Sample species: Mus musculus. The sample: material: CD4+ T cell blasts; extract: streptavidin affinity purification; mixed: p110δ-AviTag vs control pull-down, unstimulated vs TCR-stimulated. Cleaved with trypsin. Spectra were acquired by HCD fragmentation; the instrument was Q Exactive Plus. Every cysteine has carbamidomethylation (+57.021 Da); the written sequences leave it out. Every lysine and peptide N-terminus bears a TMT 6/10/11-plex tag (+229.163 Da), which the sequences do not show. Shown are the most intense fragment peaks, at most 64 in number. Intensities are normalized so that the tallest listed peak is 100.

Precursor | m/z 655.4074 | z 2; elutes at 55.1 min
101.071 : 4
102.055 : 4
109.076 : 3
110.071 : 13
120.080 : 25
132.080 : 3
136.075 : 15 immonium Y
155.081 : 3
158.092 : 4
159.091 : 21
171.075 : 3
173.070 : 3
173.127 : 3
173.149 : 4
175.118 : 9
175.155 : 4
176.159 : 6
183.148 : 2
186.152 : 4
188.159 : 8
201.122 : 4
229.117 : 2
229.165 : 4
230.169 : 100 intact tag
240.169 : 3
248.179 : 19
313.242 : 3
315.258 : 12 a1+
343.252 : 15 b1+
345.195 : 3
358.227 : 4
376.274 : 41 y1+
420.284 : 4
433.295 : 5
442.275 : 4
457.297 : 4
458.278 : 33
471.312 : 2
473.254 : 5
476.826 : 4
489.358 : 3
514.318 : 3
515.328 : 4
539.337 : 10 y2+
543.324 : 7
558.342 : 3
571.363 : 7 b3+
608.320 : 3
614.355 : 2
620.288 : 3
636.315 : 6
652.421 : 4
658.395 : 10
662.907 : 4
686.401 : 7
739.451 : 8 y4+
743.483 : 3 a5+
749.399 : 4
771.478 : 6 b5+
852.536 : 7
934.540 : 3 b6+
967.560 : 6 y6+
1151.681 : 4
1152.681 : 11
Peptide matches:
- LLDTVYK [very low]
- LDLTVYK [very low]
Observed mass: 1308.800 Da